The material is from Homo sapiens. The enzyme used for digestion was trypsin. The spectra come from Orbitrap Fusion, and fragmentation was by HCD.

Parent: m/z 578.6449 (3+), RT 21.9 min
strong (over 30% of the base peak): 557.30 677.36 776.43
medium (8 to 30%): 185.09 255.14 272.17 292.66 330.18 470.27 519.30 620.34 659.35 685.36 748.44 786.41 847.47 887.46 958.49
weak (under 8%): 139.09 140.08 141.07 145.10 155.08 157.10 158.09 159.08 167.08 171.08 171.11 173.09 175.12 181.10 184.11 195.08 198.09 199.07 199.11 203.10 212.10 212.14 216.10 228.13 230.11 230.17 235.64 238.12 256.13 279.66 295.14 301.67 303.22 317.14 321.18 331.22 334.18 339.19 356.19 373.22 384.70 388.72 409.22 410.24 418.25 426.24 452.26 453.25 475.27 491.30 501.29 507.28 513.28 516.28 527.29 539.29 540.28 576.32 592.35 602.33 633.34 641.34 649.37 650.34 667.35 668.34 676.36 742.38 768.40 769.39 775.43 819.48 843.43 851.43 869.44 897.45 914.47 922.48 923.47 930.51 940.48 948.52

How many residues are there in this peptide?
Residue count: 15.

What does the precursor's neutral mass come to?
1732.913 Da, found by subtracting 1.00728 from the m/z and multiplying the difference by 3.

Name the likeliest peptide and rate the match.
[+229.1629]-TSTTGVATTQSPTPR
Certainty: 0.99

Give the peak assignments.
| m/z | ion |
|---|---|
| 141.07 | int TG-H2O |
| 145.10 | int AT-CO |
| 155.08 | int AT-H2O |
| 157.10 | int GV |
| 158.09 | y1-NH3 |
| 159.08 | int TG |
| 167.08 | int SP-H2O |
| 171.11 | int VA |
| 173.09 | int AT |
| 175.12 | y1 |
| 181.10 | int PT-H2O |
| 185.09 | int SP |
| 198.09 | int QS-H2O |
| 199.11 | int PT |
| 203.10 | int TT |
| 212.10 | int TQ-H2O |
| 216.10 | int QS |
| 228.13 | int GVA |
| 230.11 | int TQ |
| 230.17 | whole tag |
| 235.64 | y4++ |
| 255.14 | y2-NH3 |
| 272.17 | y2 |
| 303.22 | a1 |
| 331.22 | b1 |
| 334.18 | y6-H2O++ |
| 356.19 | y3-NH3 |
| 373.22 | y3 |
| 384.70 | y7-H2O++ |
| 418.25 | b2 |
| 452.26 | y4-H2O |
| 453.25 | y4-NH3 |
| 470.27 | y4 |
| 491.30 | a3 |
| 501.29 | b3-H2O |
| 519.30 | b3 |
| 539.29 | y5-H2O |
| 540.28 | y5-NH3 |
| 557.30 | y5 |
| 592.35 | a4 |
| 602.33 | b4-H2O |
| 620.34 | b4 |
| 649.37 | a5 |
| 659.35 | b5-H2O |
| 667.35 | y6-H2O |
| 668.34 | y6-NH3 |
| 677.36 | b5 |
| 685.36 | y6 |
| 748.44 | a6 |
| 768.40 | y7-H2O |
| 776.43 | b6 |
| 786.41 | y7 |
| 819.48 | a7 |
| 847.47 | b7 |
| 869.44 | y8-H2O |
| 887.46 | y8 |
| 930.51 | b8-H2O |
| 940.48 | y9-H2O |
| 948.52 | b8 |
| 958.49 | y9 |

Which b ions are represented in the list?
b1, b2, b3, b4, b5, b6, b7 and b8.

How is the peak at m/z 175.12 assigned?
mz=175.12; ion=y1; description=the last residue (R), charge 1+